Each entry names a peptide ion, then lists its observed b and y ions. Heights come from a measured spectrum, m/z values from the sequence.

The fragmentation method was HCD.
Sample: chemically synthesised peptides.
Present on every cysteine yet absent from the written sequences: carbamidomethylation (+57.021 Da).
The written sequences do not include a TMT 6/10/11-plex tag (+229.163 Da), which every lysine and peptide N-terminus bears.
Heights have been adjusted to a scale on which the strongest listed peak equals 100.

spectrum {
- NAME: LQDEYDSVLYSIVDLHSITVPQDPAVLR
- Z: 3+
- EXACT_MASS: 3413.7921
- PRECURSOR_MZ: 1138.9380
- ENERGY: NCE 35
Product m/z I(rel)      Ion
===================================
175.119     6           y1
288.203     1           y2
343.254     7           b1
471.313     5           b2
555.361     100         y5
586.340     9           b3
670.388     2           y6
715.382     9           b4
716.899     2           y13²⁺
878.446     9           b5
895.500     40          y8
993.473     15          b6
994.568     8           y9
1060.541    6           b16²⁺
1080.505    15          b7
1095.616    23          y10
1104.057    5           b17²⁺
1179.573    28          b8
1208.700    11          y11
1292.657    19          b9
1295.732    24          y12
1432.791    10          y13
1455.720    8           b10
1542.753    5           b11
1545.875    3           y14
1660.902    3           y15
1754.905    2           b13
1759.970    3           y16
1983.016    2           b15
}

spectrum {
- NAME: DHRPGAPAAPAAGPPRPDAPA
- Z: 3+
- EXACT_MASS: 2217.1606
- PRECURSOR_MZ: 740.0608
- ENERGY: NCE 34
Product m/z I(rel)      Ion
===================================
187.108     39          y2
258.145     4           y3
319.682     16          b3²⁺
345.197     98          b1
396.719     4           b5²⁺
410.719     6           y8²⁺
432.238     16          b6²⁺
470.225     8           y5
480.764     8           b7²⁺
482.256     6           b2
516.283     31          b8²⁺
551.801     59          b9²⁺
558.793     18          y12²⁺
594.312     2           y13²⁺
600.328     18          b10²⁺
635.846     43          b11²⁺
638.357     4           b3
671.365     35          b12²⁺
678.357     27          y15²⁺
699.876     55          b13²⁺
723.378     10          y7
748.402     2           b14²⁺
820.431     27          y8
863.469     6           b6
868.963     4           y19²⁺
877.453     35          y9
937.493     100         y20²⁺
948.490     33          y10
981.019     8           b18²⁺
1016.537    4           b19²⁺
1019.527    20          y11
1102.595    16          b9
1116.580    49          y12
1187.617    8           y13
1258.654    4           y14
1355.707    8           y15
1580.818    10          y18
}

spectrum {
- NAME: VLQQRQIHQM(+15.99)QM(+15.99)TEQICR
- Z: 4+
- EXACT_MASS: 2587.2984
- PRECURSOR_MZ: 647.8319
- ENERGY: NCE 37
Product m/z I(rel)      Ion
===================================
175.119     14          y1
329.239     5           b1
335.150     14          y2
411.586     10          b8³⁺
427.774     8           b5²⁺
442.323     5           b2
448.234     16          y3
454.272     40          b9³⁺
491.803     16          b6²⁺
503.284     20          b10³⁺
545.970     17          b11³⁺
548.345     34          b7²⁺
570.381     2           b3
576.292     29          y4
594.982     3           b12³⁺
616.875     100         b8²⁺
671.678     4           b14³⁺
680.904     29          b9²⁺
705.335     29          y5
754.422     7           b10²⁺
806.383     37          y6
818.451     5           b11²⁺
953.418     6           y7
1081.476    2           y8
1095.684    3           b7
}

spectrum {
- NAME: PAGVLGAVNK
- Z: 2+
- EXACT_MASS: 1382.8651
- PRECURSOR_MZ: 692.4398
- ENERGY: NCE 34
Product m/z I(rel)      Ion
===================================
327.223     5           b1
376.276     57          y1
398.260     71          b2
455.282     63          b3
490.319     66          y2
554.350     100         b4
589.387     38          y3
660.424     27          y4
667.434     76          b5
717.446     95          y5
724.456     28          b6
795.493     37          b7
830.530     63          y6
894.561     22          b8
929.598     10          y7
986.620     27          y8
1008.604    12          b9
1057.657    12          y9
}

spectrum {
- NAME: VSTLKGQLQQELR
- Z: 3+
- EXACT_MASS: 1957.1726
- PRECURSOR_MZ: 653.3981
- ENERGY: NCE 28
Product m/z I(rel)      Ion
===================================
175.119     33          y1
288.203     98          y2
329.239     20          b1
416.271     5           b2
494.334     21          b5²⁺
517.318     4           b3
522.845     7           b6²⁺
545.304     2           y4
586.874     29          b7²⁺
643.416     33          b8²⁺
664.896     9           y9²⁺
673.363     6           y5
707.445     25          b9²⁺
721.438     3           y10²⁺
771.474     15          b10²⁺
771.962     18          y11²⁺
786.447     3           y6
815.478     36          y12²⁺
835.996     100         b11²⁺
892.538     20          b12²⁺
971.527     6           y8
}

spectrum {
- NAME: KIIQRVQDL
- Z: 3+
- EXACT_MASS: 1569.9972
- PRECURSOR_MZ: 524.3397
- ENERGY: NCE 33
Product m/z I(rel)      Ion
===================================
132.102     33          y1
247.129     47          y2
294.218     93          b1²⁺
350.760     93          b2²⁺
375.187     7           y3
407.302     100         b3²⁺
471.331     60          b4²⁺
549.382     13          b5²⁺
598.916     13          b6²⁺
662.945     13          b7²⁺
758.416     20          y6
871.500     20          y7
984.584     20          y8
}

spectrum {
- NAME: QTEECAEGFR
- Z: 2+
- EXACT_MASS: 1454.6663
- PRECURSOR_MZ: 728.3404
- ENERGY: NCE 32
Product m/z I(rel)      Ion
===================================
175.119     57          y1
322.187     5           y2
358.229     67          b1
379.209     100         y3
459.276     17          b2
508.251     6           y4
579.289     11          y5
588.319     35          b3
717.362     45          b4
739.319     37          y6
868.362     33          y7
877.392     35          b5
948.429     36          b6
997.404     21          y8
1077.472    86          b7
1098.452    75          y9
1134.494    41          b8
1281.562    26          b9
}

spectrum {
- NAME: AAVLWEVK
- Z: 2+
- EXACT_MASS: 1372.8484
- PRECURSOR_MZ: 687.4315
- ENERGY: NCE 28
Product m/z I(rel)      Ion
===================================
301.207     47          b1
372.244     61          b2
376.276     74          y1
471.313     100         b3
475.344     59          y2
584.397     85          b4
604.387     45          y3
770.476     23          b5
790.466     62          y4
899.519     30          b6
903.550     41          y5
998.587     16          b7
1002.619    17          y6
1073.656    16          y7
}

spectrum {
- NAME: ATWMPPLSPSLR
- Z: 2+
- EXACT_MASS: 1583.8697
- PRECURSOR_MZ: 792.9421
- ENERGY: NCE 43
Product m/z I(rel)      Ion
===================================
175.119     53          y1
288.203     10          y2
301.207     68          b1
402.255     100         b2
433.758     3           y8²⁺
472.288     26          y4
499.279     2           y9²⁺
559.320     15          y5
588.334     91          b3
672.404     5           y6
719.375     74          b4
769.457     17          y7
816.428     4           b5
866.509     72          y8
997.550     14          y9
1183.629    8           y10
1284.677    8           y11
1410.765    3           b11
}

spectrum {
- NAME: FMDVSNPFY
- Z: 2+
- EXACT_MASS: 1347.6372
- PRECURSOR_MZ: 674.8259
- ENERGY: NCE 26
Product m/z I(rel)      Ion
===================================
182.081     1           y1
329.150     3           y2
426.202     17          y3
623.306     10          b3
722.374     11          b4
809.406     11          b5
923.449     100         b6
1167.571    2           b8
}